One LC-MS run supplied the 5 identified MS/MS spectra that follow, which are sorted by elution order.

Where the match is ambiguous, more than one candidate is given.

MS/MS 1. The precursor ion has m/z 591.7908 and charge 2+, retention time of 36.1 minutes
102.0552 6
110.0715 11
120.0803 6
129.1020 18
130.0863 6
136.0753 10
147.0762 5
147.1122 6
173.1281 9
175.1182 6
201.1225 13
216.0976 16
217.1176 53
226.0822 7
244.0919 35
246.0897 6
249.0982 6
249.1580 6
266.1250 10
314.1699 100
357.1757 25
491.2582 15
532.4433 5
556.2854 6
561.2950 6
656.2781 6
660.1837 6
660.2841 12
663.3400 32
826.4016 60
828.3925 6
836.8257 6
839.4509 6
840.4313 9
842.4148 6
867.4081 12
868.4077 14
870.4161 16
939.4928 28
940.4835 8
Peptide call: NELYATGTTGR
Estimated confidence: strong
Interpreted peaks: 102.0552: Imm-E, 136.0753: Imm-Y, 175.1182: y1, 216.0976: a2, 226.0822: b2-H2O, 244.0919: b2, 357.1757: b3, 491.2582: y5, 663.3400: y7, 826.4016: y8, 939.4928: y9

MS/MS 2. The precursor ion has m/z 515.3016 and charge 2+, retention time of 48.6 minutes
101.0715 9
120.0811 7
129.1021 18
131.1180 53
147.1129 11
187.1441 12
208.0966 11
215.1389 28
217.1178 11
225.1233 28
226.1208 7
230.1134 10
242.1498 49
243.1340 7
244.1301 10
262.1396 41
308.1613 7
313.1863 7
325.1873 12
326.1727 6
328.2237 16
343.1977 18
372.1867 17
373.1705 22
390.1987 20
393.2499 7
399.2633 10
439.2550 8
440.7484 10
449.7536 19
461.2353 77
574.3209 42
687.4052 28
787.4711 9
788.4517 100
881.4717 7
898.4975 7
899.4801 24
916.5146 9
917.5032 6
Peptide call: TQLLLGDAAK
Estimated confidence: strong
Interpreted peaks: 101.0715: Imm-Q, 129.1021: y1-H2O, 147.1129: y1, 230.1134: b2, 325.1873: b3-H2O, 326.1727: b3-NH3, 343.1977: b3, 439.2550: b4-NH3, 461.2353: y5, 574.3209: y6, 687.4052: y7

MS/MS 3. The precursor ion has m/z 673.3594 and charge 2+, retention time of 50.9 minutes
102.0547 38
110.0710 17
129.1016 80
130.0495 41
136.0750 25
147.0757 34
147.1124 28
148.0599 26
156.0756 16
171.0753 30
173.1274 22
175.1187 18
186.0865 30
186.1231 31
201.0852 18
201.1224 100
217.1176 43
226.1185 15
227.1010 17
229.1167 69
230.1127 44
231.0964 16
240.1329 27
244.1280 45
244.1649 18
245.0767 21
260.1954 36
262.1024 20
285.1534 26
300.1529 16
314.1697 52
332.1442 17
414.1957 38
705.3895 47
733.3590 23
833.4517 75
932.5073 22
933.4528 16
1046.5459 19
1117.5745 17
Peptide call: VEANVGAPQVAYK
Estimated confidence: strong
Interpreted peaks: 102.0547: Imm-E, 129.1016: y1-H2O, 136.0750: Imm-Y, 147.1124: y1, 201.1224: a2, 226.1185: internal-GAP, 229.1167: b2, 285.1534: internal-ANV, 300.1529: b3, 414.1957: b4, 705.3895: y6, 833.4517: y8, 932.5073: y9, 1046.5459: y10, 1117.5745: y11

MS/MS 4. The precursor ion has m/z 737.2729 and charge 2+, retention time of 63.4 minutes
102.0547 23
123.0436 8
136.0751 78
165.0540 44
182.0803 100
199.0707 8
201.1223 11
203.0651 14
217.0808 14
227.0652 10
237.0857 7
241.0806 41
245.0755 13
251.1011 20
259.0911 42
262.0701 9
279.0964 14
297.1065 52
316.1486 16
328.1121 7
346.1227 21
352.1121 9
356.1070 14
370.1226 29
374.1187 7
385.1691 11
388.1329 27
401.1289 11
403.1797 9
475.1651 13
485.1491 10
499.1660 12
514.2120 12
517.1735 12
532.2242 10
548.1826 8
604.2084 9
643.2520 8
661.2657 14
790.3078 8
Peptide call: SDISEEEEEEDY
Estimated confidence: very strong
Interpreted peaks: 102.0547: Imm-E, 136.0751: Imm-Y, 182.0803: y1, 199.0707: internal-SE-H2O, 201.1223: internal-IS, 203.0651: b2, 217.0808: internal-SE, 227.0652: internal-ED-H2O, 241.0806: internal-EE-H2O, 245.0755: internal-ED, 259.0911: internal-EE, 279.0964: y2-H2O, 297.1065: y2, 316.1486: b3, 328.1121: internal-SEE-H2O, 346.1227: internal-SEE, 356.1070: internal-EED-H2O, 370.1226: internal-EEE-H2O, 374.1187: internal-EED, 385.1691: b4-H2O, 388.1329: internal-EEE, 403.1797: b4, 475.1651: internal-SEEE, 514.2120: b5-H2O, 517.1735: internal-EEEE, 532.2242: b5, 643.2520: b6-H2O, 661.2657: b6, 790.3078: b7

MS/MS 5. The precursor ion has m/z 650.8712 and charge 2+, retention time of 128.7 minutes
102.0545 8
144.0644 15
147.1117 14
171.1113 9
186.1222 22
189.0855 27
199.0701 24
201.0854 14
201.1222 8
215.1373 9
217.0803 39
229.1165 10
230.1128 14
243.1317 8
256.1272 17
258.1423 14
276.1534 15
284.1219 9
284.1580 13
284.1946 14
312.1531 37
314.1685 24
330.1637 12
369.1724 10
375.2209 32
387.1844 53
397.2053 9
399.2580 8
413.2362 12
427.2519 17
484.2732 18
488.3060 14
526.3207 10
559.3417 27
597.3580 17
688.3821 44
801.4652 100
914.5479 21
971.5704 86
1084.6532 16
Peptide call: DTLGILEAIVEK
Estimated confidence: very strong
Interpreted peaks: 102.0545: Imm-E, 147.1117: y1, 171.1113: internal-LG, 189.0855: a2, 199.0701: b2-H2O, 201.0854: internal-EA, 201.1222: internal-VE-CO, 215.1373: internal-TL, 217.0803: b2, 229.1165: internal-VE, 243.1317: internal-LE, 258.1423: y2-H2O, 276.1534: y2, 284.1946: internal-LGI, 312.1531: b3-H2O, 314.1685: internal-LEA, 330.1637: b3, 369.1724: b4-H2O, 375.2209: y3, 387.1844: b4, 413.2362: internal-GILE, 427.2519: internal-ILEA, 488.3060: y4, 559.3417: y5, 688.3821: y6, 801.4652: y7, 914.5479: y8, 971.5704: y9, 1084.6532: y10

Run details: Species: Blautia producta ATCC 27340 = DSM 2950. These conditions combined YCFA or BHI medium, different pH values and supplements (yeast extract, short-chain fatty acids or LPS). Full proteomes and low-molecular-weight fractions (after acidic or basic depletion of large proteins) were analysed by bottom-up proteomics, and two conditions were also analysed by top-down proteomics. Conditions of this sample: strain: DSM 2950; genome: CP039126; material: cells; time: exponential phase; medium: YCFA; extract: low-molecular-weight fraction, basic depletion (ACN/TEAB). Digestion: trypsin. Fragmentation = HCD.